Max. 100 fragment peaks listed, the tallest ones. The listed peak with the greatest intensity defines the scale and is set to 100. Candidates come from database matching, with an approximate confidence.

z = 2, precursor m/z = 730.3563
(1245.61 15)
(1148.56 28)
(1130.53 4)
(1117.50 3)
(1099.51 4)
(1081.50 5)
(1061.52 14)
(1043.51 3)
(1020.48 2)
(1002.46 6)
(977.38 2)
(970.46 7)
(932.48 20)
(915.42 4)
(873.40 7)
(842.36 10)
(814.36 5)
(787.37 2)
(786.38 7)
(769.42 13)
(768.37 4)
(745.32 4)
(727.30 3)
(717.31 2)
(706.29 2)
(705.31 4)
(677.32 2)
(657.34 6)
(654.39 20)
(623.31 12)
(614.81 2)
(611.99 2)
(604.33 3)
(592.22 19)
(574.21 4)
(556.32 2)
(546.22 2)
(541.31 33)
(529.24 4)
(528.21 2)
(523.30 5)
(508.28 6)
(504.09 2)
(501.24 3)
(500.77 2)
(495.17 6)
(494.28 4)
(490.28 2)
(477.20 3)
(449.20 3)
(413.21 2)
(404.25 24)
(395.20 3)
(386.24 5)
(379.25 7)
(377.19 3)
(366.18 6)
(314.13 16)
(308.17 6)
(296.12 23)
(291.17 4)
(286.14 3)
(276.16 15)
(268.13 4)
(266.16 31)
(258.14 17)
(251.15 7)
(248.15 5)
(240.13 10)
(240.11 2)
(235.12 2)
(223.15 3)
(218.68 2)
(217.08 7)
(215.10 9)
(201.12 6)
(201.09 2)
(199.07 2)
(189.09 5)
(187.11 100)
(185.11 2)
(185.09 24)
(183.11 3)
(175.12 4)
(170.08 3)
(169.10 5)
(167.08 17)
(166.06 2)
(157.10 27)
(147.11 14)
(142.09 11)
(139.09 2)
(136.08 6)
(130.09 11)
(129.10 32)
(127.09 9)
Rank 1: DVPSEYDIHKEK (prob. 0.99)
Modified residues: none
Calculated mass: 1458.6991 Da
Precursor mass error: -0.7 ppm
Intensity explained: 75%
Backbone bonds with an ion: 10 of 11
Species: Proteus mirabilis
Order not fixed by the main ion series: D1-V2
Peak identities:
129.10: y(1)-H2O
130.09: y(1)-NH3
136.08: imm. Y
147.11: y(1)
157.10: int. PS-CO
167.08: int. PS-H2O
185.09: int. PS
187.11: a(2)
189.09: int. SE-CO
199.07: int. SE-H2O
215.10: b(2)
217.08: int. SE
223.15: int. IH-CO
251.15: int. IH
258.14: y(2)-H2O
266.16: int. HK
276.16: y(2)
296.12: int. PSE-H2O
314.13: int. PSE
366.18: int. DIH
377.19: int. HKE-H2O
379.25: int. IHK
386.24: y(3)-H2O
395.20: int. HKE
404.25: y(3)
477.20: int. PSEY
494.28: int. DIHK
495.17: int. SEYD
508.28: int. IHKE
523.30: y(4)-H2O
529.24: int. YDIH
541.31: y(4)
592.22: int. PSEYD
623.31: y(10)++
654.39: y(5)
705.31: int. PSEYDI
769.42: y(6)
932.48: y(7)
1043.51: y(8)-H2O
1061.52: y(8)
1148.56: y(9)
1245.61: y(10)

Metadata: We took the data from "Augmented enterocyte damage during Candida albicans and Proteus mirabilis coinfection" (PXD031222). The study's record names Candida albicans and Proteus mirabilis HI4320. Pellets were bead-beaten in SDS lysis buffer; supernatants were concentrated on C4 SPE. Proteins were reduced, alkylated, acetone-precipitated and digested with trypsin/LysC. Nano-LC on a 50 cm C18 column, positive ESI, Q Exactive HF data-dependent Top15 HCD, label-free. Experimental condition: strain: HI4320; medium: KBM cell culture medium; treatment: none (unconditioned medium); time: 5 h. Protein cleavage by trypsin. The instrument was Q Exactive HF.